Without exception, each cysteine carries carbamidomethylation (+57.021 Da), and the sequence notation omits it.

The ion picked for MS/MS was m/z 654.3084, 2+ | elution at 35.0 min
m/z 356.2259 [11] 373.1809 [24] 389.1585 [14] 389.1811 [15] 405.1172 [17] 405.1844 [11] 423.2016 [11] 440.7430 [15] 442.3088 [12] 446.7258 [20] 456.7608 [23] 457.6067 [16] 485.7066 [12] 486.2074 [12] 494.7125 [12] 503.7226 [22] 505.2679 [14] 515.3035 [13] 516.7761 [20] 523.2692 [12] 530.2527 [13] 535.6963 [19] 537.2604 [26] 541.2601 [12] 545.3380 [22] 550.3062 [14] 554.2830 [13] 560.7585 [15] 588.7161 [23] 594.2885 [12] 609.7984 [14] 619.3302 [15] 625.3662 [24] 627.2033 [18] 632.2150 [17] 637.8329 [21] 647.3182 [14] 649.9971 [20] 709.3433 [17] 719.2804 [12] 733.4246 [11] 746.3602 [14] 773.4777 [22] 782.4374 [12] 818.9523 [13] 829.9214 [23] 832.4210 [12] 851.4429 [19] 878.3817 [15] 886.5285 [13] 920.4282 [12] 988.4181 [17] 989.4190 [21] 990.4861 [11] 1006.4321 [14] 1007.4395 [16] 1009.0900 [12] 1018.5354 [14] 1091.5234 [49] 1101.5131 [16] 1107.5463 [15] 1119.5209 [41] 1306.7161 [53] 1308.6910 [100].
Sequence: EASSCDLKDLVA, probability 0.85 / something unlisted, probability 0.15
Elemental formula: C53H90N14O22S
Calculated mass: 1306.6075 Da
Matched intensity: 22%
Bonds covered: 5 of 11
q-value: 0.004
Cleavage: one end was not made by the enzyme
Order not fixed by the main ion series: E1-A2, S3-L7, K8-D9
Assignments:
b9-H2O^2: 494.71
b9^2: 503.72
y5: 545.34
y10^2: 554.28
b11^2: 609.80
b6-H2O: 632.22
b9-H2O: 988.42
b9: 1006.43
b9+i: 1007.44
a10: 1091.52
b10-H2O: 1101.51
y10: 1107.55
b10: 1119.52

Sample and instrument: Sampled organism(s): Arabidopsis thaliana. The sample: material: seedlings; time: 10 days; extract: anti-GFP immunoprecipitation. The digestion used trypsin. MS instrument: timsTOF Pro | fragmentation: CID.